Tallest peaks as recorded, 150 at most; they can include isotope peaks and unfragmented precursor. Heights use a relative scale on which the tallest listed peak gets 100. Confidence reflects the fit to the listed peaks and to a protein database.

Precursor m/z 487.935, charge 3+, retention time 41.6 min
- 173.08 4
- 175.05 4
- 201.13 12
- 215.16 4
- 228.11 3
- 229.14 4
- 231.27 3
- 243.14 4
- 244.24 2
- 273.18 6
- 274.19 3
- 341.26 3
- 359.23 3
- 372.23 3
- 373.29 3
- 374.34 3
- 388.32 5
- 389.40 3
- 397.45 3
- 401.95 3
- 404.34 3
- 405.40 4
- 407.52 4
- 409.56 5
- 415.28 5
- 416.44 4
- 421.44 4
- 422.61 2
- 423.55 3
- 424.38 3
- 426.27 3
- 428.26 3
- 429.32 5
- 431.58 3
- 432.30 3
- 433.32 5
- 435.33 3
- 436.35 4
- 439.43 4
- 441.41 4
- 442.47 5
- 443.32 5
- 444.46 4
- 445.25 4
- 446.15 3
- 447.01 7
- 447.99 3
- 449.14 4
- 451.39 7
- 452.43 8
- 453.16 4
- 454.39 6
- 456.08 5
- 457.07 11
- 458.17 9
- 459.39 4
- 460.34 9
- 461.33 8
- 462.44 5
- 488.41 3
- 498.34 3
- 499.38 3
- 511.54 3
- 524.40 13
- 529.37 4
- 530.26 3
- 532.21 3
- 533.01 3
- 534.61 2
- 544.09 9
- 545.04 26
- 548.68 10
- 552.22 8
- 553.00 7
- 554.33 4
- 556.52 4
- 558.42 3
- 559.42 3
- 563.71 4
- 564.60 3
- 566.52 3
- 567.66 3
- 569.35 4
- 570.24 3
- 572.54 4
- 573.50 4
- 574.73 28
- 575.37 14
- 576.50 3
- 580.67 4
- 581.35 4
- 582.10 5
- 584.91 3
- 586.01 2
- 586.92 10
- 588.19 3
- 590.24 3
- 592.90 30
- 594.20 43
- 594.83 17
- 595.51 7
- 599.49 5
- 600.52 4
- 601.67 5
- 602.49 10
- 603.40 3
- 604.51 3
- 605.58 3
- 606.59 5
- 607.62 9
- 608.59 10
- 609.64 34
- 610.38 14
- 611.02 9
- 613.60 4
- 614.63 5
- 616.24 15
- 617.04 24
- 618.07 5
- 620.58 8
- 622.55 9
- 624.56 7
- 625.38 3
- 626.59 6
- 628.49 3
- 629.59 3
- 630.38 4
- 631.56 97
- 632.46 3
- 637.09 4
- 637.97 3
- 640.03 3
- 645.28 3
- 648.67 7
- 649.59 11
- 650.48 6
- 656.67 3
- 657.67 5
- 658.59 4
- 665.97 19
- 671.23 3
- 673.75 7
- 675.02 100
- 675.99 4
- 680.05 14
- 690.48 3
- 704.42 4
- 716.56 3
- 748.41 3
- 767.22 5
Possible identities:
- ISLTTQLED(+57.02)TKR	40%
- ISLTTQLEDTK(+57.02)R	15%
- ISLTTQLE(+57.02)DTKR	15%
- anything else	30%
The doubt is over which residue is modified.
Fragment matches under the best match: 524.40 y8^2; 574.73 y9^2; 631.56 y10^2; 675.02 y11^2; 201.13 b2; 665.97 y11-H2O^2

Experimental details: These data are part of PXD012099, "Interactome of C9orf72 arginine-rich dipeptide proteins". The analysed material came from Drosophila melanogaster. Recorded for this sample: material: brain (adult neurons); genotype: elavGS-driven polyPR (90-100 repeats) with GSTAP tag; treatment: bait: polyPR; extract: tandem affinity purification (GSTAP). Protease for the digest: trypsin. These are CID spectra acquired on LTQ Orbitrap Velos. The fragment scans are low resolution (about ±0.5 m/z).